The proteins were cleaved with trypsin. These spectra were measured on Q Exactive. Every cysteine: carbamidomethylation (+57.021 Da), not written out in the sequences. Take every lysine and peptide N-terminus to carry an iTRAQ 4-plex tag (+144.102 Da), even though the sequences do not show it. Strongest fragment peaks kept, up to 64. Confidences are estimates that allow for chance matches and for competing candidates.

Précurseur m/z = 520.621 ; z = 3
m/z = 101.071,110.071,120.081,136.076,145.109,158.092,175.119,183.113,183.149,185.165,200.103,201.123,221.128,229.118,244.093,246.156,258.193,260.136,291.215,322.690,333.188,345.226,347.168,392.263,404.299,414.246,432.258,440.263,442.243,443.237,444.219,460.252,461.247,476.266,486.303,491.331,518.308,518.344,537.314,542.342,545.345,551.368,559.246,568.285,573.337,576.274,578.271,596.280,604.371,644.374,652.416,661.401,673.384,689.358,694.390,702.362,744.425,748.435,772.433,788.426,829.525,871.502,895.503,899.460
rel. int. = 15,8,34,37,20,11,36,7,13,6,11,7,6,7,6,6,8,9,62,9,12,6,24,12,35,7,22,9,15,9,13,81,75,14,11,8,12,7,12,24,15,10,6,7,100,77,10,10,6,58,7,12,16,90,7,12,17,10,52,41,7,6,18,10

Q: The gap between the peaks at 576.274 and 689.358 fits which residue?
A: A gap of 113.084 fits leucine or isoleucine (L/I), residue mass 113.084.

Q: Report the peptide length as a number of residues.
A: It contains 13 residues.

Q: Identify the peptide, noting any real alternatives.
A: N[Deamidated]SILAQVLDQSAR [0.99]

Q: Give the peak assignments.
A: 573.337: b4; 689.358: y6; 460.252: b3; 576.274: y5; 461.247: y4; 644.374: b5; 772.433: b6; 788.426: y7; 175.119: y1; 347.168: b2; 432.258: a3; 145.109: whole tag; 545.345: a4; 442.243: b3-H2O; 101.071: imm(Q); 444.219: y4-NH3; 333.188: y3; 158.092: y1-NH3; 200.103: AQ internal; 899.460: y8-NH3; 260.136: b1; 443.237: y4-H2O; 201.123: SI internal; 183.113: SI-H2O internal; 229.118: LD internal; 246.156: y2; 244.093: DQ internal; 559.246: y5-NH3; 871.502: b7